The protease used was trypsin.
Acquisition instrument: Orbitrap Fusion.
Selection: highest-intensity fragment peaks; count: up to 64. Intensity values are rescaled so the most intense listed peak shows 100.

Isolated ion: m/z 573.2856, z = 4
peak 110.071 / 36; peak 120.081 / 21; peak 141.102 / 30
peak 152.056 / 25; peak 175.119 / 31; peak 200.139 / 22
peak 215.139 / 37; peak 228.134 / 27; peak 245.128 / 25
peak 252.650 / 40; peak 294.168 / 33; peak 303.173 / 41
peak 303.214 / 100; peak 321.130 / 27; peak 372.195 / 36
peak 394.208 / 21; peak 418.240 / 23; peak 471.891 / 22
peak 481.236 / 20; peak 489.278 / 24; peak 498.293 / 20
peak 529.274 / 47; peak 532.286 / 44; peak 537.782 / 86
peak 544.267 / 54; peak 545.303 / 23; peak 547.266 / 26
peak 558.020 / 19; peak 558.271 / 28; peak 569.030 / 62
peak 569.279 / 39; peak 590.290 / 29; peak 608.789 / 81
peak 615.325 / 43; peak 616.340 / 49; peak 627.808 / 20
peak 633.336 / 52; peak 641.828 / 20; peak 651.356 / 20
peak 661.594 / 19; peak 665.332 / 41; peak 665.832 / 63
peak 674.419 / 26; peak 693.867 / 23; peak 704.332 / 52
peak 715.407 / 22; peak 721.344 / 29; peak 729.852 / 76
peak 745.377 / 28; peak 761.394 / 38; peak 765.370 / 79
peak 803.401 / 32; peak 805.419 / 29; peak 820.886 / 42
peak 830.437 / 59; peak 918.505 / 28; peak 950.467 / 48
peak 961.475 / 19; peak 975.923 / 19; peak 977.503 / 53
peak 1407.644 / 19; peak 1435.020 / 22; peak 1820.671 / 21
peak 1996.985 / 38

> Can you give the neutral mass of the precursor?
Subtract 1.00728 from the m/z and multiply the result by 4: 2289.113 Da.

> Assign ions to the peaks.
303.214 [y2], 537.782 [b9^2+], 608.789 [y10^2+], 765.370 [y13^2+], 729.852 [y12^2+], 665.832 [y11^2+ isotope], 569.030 [precursor-NH3^4+], 544.267 [y9^2+], 704.332 [y6], 633.336 [b5], 950.467 [y8], 529.274 [b9-NH3^2+], 532.286 [b4], 615.325 [b5-H2O], 820.886 [y14-NH3^2+], 665.332 [y11^2+], 569.279 [precursor-NH3^4+ isotope], 761.394 [b6], 372.195 [b6-H2O^2+], 110.071 [Imm-H], 803.401 [y7], 175.119 [y1], 590.290 [y5], 721.344 [y12-NH3^2+], 418.240 [y3], 120.081 [b2-NH3^2+], 481.236 [b8^2+], 961.475 [b8]

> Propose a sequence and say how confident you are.
1. VREFTQAEIEHFVNGDDKR [almost certain]
Apparently also in the isolation window: APFDVAELQR [z=2] - 545.303 [y4], 616.340 [y5], 715.407 [y6], 830.437 [y7], 977.503 [y8]